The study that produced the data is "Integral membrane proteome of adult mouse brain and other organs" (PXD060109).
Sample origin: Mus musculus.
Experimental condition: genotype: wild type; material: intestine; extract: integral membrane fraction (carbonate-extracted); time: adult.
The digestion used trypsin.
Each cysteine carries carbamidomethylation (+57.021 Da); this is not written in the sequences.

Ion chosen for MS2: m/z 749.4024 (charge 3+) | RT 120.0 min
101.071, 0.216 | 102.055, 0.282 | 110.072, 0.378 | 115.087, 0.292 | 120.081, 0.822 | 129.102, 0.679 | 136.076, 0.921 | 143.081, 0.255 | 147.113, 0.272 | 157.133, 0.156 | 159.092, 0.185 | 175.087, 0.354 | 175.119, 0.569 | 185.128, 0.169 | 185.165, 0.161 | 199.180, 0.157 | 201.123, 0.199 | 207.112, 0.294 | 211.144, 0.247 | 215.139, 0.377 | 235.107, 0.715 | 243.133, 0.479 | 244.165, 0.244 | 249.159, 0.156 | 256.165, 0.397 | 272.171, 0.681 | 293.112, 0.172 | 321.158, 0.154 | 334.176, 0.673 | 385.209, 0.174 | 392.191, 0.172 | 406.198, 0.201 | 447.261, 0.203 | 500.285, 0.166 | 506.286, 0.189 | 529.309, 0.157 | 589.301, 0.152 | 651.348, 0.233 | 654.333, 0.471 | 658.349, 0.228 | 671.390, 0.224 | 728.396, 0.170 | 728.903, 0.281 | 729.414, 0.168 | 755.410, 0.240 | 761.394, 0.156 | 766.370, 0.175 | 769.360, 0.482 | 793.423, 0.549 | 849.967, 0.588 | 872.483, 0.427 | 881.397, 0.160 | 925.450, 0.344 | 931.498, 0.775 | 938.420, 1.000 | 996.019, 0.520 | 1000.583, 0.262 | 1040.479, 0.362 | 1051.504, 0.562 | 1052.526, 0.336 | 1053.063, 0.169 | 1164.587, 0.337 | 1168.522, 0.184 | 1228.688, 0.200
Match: AALEYLEDIDLKTLEKEPR
Chance of being right: 99%
Calculated monoisotopic mass: 2245.1842 Da
Mass error: +0.5 ppm
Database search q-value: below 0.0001
Source protein: Peroxiredoxin-like 2A (Prxl2a, Q9CYH2)
Protein's organism: Mus musculus
Observed mass: 2245.185 Da
Residues the ladder does not order: D10-L11, T13-L14, K16-E17
Fragment matches: 102.055 [immonium E], 115.087 [a2], 136.076 [immonium Y], 143.081 [b2], 175.119 [y1], 256.165 [b3], 272.171 [y2], 385.209 [b4], 406.198 [int LEY], 529.309 [y4], 658.349 [y5], 671.390 [y11(2+)], 728.903 [y12(2+)], 793.423 [y13(2+)], 849.967 [y14(2+)], 872.483 [y7], 931.498 [y15(2+)], 996.019 [y16(2+)], 1000.583 [y8], 1228.688 [y10]